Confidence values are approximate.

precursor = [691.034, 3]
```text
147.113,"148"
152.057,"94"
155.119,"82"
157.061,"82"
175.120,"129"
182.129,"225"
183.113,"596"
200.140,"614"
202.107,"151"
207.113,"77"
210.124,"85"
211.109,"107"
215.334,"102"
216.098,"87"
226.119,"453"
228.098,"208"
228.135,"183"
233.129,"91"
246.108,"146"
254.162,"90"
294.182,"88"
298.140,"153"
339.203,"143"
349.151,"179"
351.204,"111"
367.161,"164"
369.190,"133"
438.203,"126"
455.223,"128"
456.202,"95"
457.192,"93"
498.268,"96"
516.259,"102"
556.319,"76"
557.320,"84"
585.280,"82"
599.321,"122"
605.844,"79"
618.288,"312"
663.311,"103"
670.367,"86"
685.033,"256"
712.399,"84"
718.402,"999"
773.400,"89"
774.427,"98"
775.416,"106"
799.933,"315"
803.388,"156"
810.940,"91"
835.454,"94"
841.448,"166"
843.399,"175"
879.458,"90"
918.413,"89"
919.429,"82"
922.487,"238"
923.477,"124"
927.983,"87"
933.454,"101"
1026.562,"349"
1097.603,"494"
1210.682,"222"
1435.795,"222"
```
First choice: QVSSAYPQIAGKELTFGFK [very high, 99%]
PTMs: none
Calculated mass: 2070.0786 Da
Matched intensity: 62%
Organism: Ectocarpus siliculosus
Precursor neutral mass: 2070.080 Da
Order not fixed by the main ion series: Q1-V2, P7-Q8, G11-K12
Fragment matches:
147.113: y1
294.182: y2
351.204: y3
498.268: y4
599.321: y5
712.399: y6
841.448: y7
1026.562: y9
1097.603: y10
1210.682: y11
605.844: y11^2+
1435.795: y13
718.402: y13^2+
799.933: y14^2+
835.454: y15^2+
922.487: y17^2+
228.135: b2
210.124: b2-H2O
211.109: b2-NH3
298.140: b3-NH3
455.223: b5-H2O
618.288: b6-H2O
843.399: b8-H2O
200.140: a2
685.033: parent-H2O^3+
226.119: internal-PQ
228.098: internal-SSA-H2O
246.108: internal-SSA
339.203: internal-PQI

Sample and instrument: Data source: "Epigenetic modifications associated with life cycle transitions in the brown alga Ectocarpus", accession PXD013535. Sample organism: Ectocarpus siliculosus. The study surveys histone post-translational modifications in the brown alga Ectocarpus by mass spectrometry of gel-purified histones. It combines this census with ChIP-seq and RNA-seq of sporophyte and gametophyte generations to relate histone marks to generation-biased gene expression. The deposited runs are identification runs. Experimental condition: strain: Ec32; material: histones from isolated nuclei; extract: acid-extracted histones, SDS-PAGE gel band, protease digest. Digestion protease: trypsin. Fragment spectra were generated by HCD and measured on Q Exactive HF-X.